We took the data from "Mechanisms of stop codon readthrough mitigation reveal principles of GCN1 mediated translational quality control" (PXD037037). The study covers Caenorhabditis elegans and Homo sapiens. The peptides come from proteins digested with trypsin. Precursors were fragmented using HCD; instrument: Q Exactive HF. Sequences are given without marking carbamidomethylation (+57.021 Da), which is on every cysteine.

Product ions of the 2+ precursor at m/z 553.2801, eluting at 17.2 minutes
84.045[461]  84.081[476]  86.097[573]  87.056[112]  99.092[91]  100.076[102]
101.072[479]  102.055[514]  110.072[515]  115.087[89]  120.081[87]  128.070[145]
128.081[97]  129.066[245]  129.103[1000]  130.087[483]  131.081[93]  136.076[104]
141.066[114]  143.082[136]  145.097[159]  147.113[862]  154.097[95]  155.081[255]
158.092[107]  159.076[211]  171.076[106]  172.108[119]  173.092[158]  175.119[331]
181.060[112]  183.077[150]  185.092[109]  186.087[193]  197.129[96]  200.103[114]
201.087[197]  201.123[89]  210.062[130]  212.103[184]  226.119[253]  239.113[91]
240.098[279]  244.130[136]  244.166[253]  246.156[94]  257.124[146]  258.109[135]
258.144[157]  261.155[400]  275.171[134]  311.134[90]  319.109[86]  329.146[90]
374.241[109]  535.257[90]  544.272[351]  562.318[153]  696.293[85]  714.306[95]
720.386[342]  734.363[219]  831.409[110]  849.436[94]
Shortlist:
1. QGAEGTSTLNK (very high, 99%)
Modifications: none; Molecular formula: C44H76N14O19; Calculated mass: 1104.5411 Da; Error: +4.1 ppm; Matched intensity: 56%; Backbone bonds with an ion: 7 of 10; Protein: Actin-depolymerizing factor 2, isoform c (unc-60, Q07749); Position in protein: 81-91; Protein's organism: Caenorhabditis elegans; Neutral mass: 1104.546 Da; Order not fixed by the main ion series: Q1-G2, G5-T6, S7-T8
Annotation: 84.045 -> imm E-H2O, 84.081 -> imm K-NH3, 86.097 -> imm L/I, 87.056 -> imm N, 101.072 -> a1, 102.055 -> imm E, 129.103 -> y1-H2O, 130.087 -> y1-NH3, 147.113 -> y1, 158.092 -> a2, 186.087 -> b2, 239.113 -> b3-H2O, 240.098 -> b3-NH3, 244.130 -> y2-NH3, 257.124 -> b3, 258.109 -> internal GAE, 261.155 -> y2, 374.241 -> y3, 544.272 -> parent-H2O 2+, 562.318 -> y5, 714.306 -> b8-H2O, 720.386 -> y7, 831.409 -> y8-H2O, 849.436 -> y8